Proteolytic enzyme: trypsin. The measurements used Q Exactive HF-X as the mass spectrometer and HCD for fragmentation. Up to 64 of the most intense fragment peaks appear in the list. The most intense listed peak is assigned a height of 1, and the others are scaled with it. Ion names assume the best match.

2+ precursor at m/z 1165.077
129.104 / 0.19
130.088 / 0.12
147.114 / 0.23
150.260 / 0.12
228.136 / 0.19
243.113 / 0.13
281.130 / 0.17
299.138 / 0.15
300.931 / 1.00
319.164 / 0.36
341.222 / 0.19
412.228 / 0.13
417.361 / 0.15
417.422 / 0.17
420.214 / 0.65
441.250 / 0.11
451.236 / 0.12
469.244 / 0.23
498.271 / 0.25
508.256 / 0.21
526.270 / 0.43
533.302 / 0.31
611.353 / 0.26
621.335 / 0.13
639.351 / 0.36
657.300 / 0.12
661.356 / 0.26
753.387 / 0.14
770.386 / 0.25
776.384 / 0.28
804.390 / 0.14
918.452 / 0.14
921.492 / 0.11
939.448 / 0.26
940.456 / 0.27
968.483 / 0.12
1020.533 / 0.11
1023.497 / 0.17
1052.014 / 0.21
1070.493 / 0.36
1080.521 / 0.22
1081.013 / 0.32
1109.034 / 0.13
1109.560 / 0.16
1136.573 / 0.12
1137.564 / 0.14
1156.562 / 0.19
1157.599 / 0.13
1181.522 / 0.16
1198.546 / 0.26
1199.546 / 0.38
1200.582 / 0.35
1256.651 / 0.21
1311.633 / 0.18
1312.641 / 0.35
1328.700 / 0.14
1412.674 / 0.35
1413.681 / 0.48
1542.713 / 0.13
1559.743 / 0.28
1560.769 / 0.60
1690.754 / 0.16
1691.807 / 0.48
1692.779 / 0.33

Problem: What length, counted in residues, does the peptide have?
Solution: Its length is 22 residues.

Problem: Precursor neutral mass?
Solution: Take the m/z, subtract 1.00728, multiply what remains by 2, and you get 2328.139 Da.

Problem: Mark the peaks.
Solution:
129.104 → y1-H2O
130.088 → y1-NH3
147.114 → y1
228.136 → b3
299.138 → GGPS internal
319.164 → y3
412.228 → b5
420.214 → y4
441.250 → a6
451.236 → b6-H2O
469.244 → b6
498.271 → a7
508.256 → b7-H2O
526.270 → b7
533.302 → y5
611.353 → a8
621.335 → b8-H2O
639.351 → b8
661.356 → y6
770.386 → b9
776.384 → y7
939.448 → y8
940.456 → y8 13C
1070.493 → y9
1156.562 → precursor-NH3++
1181.522 → y10-NH3
1198.546 → y10
1199.546 → y10 13C
1311.633 → y11
1412.674 → y12
1413.681 → y12 13C
1542.713 → y13-NH3
1559.743 → y13

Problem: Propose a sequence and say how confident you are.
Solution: IGGPSGGLMFTLQMYDQLTGDK - 99%

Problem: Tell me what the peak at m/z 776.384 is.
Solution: m/z 776.384 is labelled y7, which refers to the last 7 residues (DQLTGDK), charge 1+.

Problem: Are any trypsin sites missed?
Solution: Zero.

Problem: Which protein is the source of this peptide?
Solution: PDZ domain-containing protein (KII88_06880, A0AB35G0W8, Leuconostoc gelidum), residues 238 to 259.